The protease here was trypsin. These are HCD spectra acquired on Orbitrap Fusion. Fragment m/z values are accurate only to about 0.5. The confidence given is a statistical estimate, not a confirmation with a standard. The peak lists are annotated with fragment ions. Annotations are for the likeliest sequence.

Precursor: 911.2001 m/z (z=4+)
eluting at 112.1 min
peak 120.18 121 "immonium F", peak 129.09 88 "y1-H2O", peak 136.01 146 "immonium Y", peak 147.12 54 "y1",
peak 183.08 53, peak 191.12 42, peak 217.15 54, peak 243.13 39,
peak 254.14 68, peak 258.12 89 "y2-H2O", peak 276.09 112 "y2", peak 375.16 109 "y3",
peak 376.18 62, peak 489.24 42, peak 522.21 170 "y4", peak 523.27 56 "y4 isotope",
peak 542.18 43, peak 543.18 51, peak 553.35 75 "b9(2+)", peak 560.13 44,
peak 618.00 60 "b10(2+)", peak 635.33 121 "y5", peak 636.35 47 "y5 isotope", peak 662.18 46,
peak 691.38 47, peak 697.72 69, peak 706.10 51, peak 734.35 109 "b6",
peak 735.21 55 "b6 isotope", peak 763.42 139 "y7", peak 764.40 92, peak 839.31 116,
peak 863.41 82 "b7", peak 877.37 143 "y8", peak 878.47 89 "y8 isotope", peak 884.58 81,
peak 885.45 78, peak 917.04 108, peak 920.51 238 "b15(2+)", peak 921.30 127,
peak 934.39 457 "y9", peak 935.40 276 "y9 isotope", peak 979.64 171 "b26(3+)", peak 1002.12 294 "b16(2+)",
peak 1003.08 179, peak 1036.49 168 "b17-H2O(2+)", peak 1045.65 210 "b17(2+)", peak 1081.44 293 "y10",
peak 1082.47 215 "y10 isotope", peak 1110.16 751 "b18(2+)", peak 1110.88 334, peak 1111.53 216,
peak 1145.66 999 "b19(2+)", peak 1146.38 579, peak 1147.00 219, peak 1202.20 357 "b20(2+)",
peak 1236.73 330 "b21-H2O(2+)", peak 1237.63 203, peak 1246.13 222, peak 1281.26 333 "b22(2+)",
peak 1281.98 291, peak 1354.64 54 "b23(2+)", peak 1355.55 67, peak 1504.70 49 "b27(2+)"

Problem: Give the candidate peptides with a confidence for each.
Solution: VVRSYEELEENYTRAYSEALSAFGNGALFVEK
ID confidence: 99%

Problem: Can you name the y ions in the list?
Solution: y1, y2, y3, y4, y5, y7, y8, y9 and y10.